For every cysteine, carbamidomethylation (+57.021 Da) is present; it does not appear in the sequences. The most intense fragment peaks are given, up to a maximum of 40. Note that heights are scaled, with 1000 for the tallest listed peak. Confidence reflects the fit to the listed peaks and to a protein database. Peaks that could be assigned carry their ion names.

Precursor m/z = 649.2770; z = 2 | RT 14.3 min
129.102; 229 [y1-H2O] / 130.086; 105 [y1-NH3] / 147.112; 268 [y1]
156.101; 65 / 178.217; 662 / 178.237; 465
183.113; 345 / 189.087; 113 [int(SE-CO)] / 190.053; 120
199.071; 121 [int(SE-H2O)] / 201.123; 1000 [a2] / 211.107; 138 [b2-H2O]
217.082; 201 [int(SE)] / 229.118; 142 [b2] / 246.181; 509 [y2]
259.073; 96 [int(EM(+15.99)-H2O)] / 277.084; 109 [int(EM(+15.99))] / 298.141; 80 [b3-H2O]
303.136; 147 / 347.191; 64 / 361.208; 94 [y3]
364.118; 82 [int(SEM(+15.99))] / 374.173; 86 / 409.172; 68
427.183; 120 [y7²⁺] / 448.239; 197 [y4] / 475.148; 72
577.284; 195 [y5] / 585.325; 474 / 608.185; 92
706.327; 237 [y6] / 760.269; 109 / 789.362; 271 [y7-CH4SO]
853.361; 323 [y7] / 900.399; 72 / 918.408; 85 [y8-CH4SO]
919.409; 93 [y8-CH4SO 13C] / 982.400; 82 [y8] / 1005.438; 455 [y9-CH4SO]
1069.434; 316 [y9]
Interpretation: EVSEM(+15.99)EESDVK
How sure: 99%
Also possible: -
PTMs: oxidation on M5
Explained intensity: 67%
Backbone bonds with an ion: 9 of 10
Neutral mass: 1296.539 Da

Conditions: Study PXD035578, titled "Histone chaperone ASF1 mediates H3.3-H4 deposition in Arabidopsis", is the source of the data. Taxon: Arabidopsis thaliana. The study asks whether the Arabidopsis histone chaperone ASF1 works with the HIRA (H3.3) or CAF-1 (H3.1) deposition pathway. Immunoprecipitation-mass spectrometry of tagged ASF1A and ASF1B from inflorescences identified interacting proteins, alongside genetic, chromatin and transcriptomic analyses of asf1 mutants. The sample: strain: Col-0; method: IP-MS, 140 min gradient, Orbitrap. The protease here was trypsin. Fragmented by HCD.